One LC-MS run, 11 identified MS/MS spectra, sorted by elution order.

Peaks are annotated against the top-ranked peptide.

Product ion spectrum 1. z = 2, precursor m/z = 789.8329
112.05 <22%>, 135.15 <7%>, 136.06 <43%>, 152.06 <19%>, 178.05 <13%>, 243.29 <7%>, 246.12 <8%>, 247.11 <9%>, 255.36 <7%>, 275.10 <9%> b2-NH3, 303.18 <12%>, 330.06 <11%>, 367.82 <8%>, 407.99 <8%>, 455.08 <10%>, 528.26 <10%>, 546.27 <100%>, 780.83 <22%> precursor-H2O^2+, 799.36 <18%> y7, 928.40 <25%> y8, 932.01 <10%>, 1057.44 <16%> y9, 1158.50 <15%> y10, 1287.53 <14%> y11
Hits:
1) QYETEESGTSYER: probable, 90%
Molecular formula: C65H95N17O29; Mass error: +2.0 ppm; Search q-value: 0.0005; Residues the ladder does not order: Q1-Y2, S7-R13

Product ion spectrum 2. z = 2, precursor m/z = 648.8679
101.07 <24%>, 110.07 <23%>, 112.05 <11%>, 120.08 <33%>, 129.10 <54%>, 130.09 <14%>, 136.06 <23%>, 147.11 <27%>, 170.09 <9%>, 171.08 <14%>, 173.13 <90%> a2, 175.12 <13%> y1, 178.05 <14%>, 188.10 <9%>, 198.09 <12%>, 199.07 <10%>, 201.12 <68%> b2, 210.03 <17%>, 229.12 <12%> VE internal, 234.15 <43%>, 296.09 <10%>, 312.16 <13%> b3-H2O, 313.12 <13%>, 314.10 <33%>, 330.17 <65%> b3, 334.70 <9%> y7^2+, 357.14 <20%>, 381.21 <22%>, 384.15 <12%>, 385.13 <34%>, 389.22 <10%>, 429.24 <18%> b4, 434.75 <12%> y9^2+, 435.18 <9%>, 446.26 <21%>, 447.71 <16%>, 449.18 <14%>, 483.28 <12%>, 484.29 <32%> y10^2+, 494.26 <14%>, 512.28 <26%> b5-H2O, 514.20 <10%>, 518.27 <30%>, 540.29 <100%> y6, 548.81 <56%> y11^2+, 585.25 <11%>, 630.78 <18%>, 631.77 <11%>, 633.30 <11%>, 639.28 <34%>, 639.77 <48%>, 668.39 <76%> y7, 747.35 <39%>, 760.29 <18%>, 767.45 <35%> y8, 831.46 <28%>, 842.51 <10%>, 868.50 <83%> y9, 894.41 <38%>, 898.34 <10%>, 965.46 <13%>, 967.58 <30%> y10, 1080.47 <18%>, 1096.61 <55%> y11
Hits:
1) TVEVTVKGPGPGR: secure, 99%
Molecular formula: C56H97N17O18; Mass error: +1.2 ppm; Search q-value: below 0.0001; Residues the ladder does not order: T1-V2, G8-G12

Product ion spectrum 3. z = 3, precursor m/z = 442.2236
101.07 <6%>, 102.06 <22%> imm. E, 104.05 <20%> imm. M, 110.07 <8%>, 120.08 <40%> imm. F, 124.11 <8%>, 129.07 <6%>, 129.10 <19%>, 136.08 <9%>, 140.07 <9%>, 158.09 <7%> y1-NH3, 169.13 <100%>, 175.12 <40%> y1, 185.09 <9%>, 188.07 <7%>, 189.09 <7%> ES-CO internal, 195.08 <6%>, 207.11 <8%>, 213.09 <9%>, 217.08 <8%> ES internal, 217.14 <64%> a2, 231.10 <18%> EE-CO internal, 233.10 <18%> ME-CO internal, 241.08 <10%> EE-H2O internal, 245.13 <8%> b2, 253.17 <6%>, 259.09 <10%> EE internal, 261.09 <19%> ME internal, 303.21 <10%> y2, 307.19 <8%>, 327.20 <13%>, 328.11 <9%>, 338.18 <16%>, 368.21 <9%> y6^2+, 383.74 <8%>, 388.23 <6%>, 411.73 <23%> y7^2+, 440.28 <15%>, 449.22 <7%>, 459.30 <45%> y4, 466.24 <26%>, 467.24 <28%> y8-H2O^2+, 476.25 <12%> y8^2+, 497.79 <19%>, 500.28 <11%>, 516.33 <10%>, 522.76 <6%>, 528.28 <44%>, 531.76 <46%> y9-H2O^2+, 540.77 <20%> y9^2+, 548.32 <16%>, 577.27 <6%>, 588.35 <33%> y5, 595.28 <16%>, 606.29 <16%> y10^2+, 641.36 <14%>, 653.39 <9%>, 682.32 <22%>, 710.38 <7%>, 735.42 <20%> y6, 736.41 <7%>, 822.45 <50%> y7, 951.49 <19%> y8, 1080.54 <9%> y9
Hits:
1) LMEESFEGVKR: secure, 99%
Molecular formula: C57H93N15O19S; Mass error: -0.2 ppm; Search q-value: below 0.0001; Residues the ladder does not order: G8-V9

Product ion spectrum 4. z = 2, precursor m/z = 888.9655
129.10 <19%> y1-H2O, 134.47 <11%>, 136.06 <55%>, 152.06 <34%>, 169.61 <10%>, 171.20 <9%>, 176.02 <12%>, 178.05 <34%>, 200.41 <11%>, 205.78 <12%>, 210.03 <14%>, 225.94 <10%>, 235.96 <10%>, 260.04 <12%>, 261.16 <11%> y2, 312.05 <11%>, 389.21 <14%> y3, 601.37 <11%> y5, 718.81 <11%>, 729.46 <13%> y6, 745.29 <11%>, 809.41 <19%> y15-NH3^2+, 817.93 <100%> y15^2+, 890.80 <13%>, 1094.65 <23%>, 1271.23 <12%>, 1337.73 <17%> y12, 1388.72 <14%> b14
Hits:
1) AAPAEGDGEIHKLVQNK: probable, 90%
Molecular formula: C76H125N23O26; Mass error: -0.1 ppm; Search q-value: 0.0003; Residues the ladder does not order: P3-E5, G6-H11, L13-V14, N16-K17

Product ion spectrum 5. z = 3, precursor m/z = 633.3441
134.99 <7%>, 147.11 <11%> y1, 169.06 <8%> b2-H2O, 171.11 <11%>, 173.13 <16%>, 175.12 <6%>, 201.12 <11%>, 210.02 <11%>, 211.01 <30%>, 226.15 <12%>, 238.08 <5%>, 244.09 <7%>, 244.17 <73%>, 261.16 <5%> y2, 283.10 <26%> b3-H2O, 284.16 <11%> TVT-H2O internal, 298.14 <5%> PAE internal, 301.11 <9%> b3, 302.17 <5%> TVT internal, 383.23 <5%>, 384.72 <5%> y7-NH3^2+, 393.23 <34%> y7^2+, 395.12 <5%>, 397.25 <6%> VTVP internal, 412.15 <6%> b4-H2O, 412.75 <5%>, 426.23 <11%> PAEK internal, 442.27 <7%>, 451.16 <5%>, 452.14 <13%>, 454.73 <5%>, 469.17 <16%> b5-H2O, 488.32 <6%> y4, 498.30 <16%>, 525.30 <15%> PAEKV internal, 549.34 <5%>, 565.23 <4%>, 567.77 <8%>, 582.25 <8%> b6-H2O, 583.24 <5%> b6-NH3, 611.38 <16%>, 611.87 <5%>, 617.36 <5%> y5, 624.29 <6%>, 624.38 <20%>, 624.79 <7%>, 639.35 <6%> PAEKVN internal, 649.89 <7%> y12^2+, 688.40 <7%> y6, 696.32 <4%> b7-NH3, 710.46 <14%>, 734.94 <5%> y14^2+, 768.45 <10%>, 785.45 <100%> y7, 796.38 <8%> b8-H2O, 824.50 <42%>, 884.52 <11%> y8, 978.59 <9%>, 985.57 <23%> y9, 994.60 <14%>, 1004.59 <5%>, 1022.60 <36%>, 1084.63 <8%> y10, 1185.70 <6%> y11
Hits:
1) EGNEGLLTVTVPAEKVNK: secure, 99%
Molecular formula: C82H140N22O29; Mass error: -2.7 ppm; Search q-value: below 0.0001; Residues the ladder does not order: E1-N3, G5-L6, K15-V16
Looks chimeric with: RLIDIVNPTPK (2+, m/z 633.38): y2 244.17, y4 442.27, b4 498.30, b6 710.46, b7 824.50, b9 1022.60

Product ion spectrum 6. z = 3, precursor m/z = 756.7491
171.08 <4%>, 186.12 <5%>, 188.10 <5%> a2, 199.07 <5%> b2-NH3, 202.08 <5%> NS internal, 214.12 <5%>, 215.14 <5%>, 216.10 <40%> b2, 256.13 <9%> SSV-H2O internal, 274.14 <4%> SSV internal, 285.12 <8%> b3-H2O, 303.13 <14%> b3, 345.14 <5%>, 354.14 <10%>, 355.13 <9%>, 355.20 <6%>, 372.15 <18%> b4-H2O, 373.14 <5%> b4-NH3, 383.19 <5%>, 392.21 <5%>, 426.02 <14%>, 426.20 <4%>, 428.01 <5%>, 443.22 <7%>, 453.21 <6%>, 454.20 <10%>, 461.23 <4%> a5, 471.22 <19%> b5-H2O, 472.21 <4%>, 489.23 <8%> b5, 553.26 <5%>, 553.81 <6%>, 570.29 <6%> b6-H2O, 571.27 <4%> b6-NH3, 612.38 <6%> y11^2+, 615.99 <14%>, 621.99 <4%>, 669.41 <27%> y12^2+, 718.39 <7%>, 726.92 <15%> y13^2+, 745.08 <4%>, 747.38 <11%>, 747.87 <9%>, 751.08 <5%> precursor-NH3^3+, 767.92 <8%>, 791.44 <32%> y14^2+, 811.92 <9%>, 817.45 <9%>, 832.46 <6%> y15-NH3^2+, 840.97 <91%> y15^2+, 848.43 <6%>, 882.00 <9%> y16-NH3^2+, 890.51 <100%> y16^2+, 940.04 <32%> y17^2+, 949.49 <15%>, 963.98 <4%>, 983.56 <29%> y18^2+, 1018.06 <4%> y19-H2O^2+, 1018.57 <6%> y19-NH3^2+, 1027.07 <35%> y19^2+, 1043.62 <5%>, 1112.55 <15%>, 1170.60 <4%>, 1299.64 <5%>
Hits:
1) TNSSVVVEDNPAIRGQINKVK: probable, 90%
Molecular formula: C96H166N30O33; Mass error: +0.9 ppm; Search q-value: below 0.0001; Residues the ladder does not order: T1-N2, P11-K21

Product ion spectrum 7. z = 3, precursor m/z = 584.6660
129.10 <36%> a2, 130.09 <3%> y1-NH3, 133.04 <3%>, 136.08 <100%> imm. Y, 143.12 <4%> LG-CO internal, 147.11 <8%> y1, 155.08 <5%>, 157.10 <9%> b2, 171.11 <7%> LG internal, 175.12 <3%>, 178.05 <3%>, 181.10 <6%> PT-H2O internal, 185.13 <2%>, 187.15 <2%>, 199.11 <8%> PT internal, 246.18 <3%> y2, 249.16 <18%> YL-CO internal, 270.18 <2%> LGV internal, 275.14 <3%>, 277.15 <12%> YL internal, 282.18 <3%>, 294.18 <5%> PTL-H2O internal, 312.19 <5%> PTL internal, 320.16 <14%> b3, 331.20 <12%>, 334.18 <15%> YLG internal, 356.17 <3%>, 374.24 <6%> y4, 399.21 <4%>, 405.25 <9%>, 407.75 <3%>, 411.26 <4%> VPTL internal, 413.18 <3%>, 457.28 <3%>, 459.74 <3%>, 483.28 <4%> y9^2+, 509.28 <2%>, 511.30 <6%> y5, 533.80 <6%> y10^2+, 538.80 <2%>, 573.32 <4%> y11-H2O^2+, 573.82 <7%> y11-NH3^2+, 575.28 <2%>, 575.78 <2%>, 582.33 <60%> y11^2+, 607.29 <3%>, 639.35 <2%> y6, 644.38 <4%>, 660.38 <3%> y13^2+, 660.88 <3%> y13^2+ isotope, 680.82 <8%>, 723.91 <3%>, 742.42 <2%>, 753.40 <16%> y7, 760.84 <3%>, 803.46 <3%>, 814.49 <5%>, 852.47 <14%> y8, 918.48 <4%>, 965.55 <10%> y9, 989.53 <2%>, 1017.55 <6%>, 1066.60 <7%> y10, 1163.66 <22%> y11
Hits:
1) GVYLGVPTLVNQHGAVK: secure, 99%
Molecular formula: C80H130N22O22; Mass error: +1.8 ppm; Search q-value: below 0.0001; Residues the ladder does not order: G1-V2, G5-V6, G14-A15

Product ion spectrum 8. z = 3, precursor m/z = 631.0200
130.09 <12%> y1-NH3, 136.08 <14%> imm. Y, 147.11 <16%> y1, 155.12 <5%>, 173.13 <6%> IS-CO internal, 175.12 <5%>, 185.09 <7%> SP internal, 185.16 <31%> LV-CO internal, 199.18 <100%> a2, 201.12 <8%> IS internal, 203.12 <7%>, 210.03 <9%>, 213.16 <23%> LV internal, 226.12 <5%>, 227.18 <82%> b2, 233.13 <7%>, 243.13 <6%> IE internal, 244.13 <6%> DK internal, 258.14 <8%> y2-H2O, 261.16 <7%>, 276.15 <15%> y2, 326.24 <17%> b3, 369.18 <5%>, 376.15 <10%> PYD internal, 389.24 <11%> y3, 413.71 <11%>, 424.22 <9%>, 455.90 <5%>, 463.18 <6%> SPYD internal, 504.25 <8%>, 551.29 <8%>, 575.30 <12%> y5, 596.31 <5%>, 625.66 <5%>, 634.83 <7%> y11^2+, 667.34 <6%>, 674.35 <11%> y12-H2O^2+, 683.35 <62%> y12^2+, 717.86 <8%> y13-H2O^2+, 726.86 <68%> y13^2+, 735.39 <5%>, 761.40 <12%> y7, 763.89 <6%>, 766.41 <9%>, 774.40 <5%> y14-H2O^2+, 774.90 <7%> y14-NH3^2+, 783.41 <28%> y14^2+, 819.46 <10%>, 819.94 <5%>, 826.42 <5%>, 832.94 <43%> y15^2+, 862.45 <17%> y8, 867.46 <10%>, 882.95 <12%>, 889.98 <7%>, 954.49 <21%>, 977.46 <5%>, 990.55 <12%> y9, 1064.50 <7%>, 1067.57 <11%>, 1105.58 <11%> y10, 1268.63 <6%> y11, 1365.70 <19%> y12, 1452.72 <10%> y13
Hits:
1) LLVISPYDKTSVADIEK: secure, 99%
Molecular formula: C86H143N19O28; Mass error: +1.7 ppm; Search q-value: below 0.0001; Residues the ladder does not order: S11-V12, A13-D14
Looks chimeric with: KPTSHFQLSTTQLYNK (3+, m/z 631.67): y2 261.16, y3 424.22, b5 551.29, y6 766.41, b7 826.42, y7 867.46, y8 954.49, y9 1067.57

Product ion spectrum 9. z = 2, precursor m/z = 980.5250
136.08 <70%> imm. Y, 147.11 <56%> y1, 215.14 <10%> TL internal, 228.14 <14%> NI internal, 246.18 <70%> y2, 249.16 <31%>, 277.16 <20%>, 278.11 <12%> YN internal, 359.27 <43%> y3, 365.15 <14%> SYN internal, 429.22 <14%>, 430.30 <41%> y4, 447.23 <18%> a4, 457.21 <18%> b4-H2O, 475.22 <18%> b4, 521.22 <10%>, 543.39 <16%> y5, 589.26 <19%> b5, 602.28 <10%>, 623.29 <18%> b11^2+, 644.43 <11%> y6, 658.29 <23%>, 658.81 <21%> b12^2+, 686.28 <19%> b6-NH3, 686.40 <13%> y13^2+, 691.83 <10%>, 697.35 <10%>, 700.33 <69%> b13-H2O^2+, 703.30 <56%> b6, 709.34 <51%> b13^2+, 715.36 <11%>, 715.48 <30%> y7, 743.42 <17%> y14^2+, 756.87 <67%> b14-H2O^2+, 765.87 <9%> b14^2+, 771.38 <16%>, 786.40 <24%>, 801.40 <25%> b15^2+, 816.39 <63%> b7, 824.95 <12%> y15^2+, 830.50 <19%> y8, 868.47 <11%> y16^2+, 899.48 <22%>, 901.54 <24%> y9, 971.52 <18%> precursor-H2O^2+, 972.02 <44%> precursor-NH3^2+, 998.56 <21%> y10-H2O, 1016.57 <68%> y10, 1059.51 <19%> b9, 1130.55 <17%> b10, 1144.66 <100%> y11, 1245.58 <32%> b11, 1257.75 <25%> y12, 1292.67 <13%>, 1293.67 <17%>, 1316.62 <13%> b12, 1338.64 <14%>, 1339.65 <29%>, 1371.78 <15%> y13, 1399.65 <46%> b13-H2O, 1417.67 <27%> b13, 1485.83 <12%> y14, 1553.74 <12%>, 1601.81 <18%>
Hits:
1) [Gln->pyro-Glu]-QLSYNNIKDADATLALVK: secure, 99%
Molecular formula: C87H142N22O29; Mass error: +2.1 ppm; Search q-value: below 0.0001; Residues the ladder does not order: Q1-L2

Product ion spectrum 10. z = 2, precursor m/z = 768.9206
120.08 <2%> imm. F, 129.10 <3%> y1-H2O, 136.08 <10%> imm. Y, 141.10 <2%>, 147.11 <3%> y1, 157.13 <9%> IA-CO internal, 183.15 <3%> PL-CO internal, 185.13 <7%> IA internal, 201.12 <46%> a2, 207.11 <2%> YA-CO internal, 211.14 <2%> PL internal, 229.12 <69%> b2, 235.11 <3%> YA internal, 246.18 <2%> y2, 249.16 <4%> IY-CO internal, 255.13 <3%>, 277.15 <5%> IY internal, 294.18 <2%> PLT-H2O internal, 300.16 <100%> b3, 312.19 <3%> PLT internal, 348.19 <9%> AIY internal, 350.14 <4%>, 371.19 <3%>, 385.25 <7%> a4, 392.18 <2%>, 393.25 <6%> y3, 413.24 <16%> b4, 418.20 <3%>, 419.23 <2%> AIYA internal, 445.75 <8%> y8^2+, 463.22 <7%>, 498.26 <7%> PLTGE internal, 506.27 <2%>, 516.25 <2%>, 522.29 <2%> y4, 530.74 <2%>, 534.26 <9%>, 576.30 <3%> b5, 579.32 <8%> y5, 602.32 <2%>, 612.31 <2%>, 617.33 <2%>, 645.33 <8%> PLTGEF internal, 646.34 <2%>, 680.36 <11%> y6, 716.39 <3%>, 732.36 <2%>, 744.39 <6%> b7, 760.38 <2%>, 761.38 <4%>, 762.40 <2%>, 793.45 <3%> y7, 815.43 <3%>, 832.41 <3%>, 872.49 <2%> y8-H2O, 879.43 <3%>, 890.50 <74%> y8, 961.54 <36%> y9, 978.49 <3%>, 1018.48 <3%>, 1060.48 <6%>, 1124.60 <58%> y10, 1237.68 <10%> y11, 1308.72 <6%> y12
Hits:
1) DIAIYAPLTGEFVK: secure, 99%
Molecular formula: C73H113N15O21; Mass error: +2.0 ppm; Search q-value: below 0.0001; Residues the ladder does not order: D1-I2

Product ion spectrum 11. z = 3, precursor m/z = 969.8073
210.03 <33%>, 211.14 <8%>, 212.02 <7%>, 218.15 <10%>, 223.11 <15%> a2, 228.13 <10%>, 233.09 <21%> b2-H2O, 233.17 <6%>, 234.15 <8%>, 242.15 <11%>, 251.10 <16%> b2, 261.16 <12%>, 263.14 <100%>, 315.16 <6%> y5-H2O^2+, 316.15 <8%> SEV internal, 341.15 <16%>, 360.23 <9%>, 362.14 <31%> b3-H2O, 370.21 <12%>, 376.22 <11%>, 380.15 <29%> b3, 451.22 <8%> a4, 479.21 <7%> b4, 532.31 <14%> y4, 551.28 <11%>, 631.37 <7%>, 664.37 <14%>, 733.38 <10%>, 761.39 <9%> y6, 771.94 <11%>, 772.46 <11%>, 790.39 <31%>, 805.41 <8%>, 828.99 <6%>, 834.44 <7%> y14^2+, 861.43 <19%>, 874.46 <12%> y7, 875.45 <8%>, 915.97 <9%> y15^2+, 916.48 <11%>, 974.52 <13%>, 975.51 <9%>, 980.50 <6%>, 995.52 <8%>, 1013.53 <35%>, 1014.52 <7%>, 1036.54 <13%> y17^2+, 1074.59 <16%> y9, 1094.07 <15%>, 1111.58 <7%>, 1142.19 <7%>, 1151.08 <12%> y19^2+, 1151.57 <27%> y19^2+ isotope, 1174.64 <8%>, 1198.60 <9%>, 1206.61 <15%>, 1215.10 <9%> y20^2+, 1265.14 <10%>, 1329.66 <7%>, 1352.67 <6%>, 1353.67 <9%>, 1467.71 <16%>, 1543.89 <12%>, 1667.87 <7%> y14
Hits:
1) YSEVQDNLQYLEDHVTVINDKQEK: probable, 90%
Molecular formula: C126H195N33O46; Mass error: +2.3 ppm; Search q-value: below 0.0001; Residues the ladder does not order: Y1-S2, D6-N7, L8-Q9, L11-V15, T16-V17, N19-D20, K21-K24

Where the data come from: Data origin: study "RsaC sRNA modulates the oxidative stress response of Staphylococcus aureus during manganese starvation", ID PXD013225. Species of origin: Staphylococcus aureus. The study examines how the atypical small RNA RsaC of Staphylococcus aureus controls the oxidative stress response, manganese import and nutritional immunity. Label-free proteomics compared cytoplasmic proteins of tested strains grown for 6 h in BHI or in manganese-depleted (chelex-treated) BHI with or without added MnCl2. Cytoplasmic protein extracts from cells grown 6 h, trypsin digestion, label-free spectral count nanoLC-MS/MS (TripleTOF 5600 or Q Exactive), in triplicate. Sample details: material: cytoplasmic proteins; method: label-free nanoLC-MS/MS. Digestion was done with trypsin.